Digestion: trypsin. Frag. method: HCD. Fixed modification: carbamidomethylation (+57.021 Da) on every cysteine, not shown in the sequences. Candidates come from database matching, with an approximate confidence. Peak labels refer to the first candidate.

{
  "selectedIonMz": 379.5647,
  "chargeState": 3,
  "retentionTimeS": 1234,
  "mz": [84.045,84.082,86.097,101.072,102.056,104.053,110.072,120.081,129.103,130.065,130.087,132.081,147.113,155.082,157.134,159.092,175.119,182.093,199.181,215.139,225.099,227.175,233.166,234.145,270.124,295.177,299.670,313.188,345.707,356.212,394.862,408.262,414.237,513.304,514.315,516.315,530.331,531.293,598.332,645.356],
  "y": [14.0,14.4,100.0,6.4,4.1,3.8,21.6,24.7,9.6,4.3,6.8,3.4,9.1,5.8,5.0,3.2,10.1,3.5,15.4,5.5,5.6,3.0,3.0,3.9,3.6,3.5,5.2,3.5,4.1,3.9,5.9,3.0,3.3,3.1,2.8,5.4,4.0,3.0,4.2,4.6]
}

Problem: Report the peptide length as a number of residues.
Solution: The peptide has 10 residues.

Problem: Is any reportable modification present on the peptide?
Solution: None.

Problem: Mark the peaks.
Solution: 86.097 Imm-L/I | 110.072 Imm-H | 199.181 internal LI-CO | 84.082 Imm-K-NH3 | 84.045 Imm-Q-NH3 | 129.103 y(1)-H2O | 147.113 y(1) | 130.087 y(1)-NH3 | 101.072 a(1) | 299.670 y(5) 2+ | 598.332 y(5) | 356.212 y(6) 2+ | 234.145 y(2) | 313.188 b(3) | 295.177 b(3)-H2O | 182.093 b(2)-H2O | 227.175 internal LI | 408.262 b(4)-H2O

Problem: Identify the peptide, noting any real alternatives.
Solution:
  QALILHQVSK: confident

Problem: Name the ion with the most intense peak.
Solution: m/z 86.097 is identified as Imm-L/I, representing the immonium ion of leucine or isoleucine.